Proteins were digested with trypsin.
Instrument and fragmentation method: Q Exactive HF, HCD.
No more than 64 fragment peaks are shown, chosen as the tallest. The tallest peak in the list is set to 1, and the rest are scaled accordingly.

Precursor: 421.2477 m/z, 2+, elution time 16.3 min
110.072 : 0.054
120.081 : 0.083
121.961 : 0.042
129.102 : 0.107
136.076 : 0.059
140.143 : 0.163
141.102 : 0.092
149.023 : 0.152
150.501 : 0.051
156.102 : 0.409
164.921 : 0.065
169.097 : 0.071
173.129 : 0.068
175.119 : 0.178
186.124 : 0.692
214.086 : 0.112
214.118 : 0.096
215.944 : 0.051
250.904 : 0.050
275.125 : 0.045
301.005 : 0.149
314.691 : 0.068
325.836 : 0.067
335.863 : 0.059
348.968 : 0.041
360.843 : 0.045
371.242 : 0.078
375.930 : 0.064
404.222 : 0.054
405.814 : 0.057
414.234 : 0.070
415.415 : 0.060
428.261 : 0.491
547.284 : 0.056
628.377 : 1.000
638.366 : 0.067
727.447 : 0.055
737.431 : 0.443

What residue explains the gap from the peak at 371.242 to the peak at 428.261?
The peaks are 57.019 apart, matching glycine (G) with residue mass 57.021.

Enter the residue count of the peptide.
It has 7 residues.

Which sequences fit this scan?
NVK[+72.0211]GPVR
Chance of being right: 0.90

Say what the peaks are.
628.38 y5, 186.12 a2, 428.26 y4, 175.12 y1, 214.12 b2, 371.24 y3, 414.23 b3, 314.69 y5++, 727.45 y6

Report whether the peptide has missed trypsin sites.
None were missed.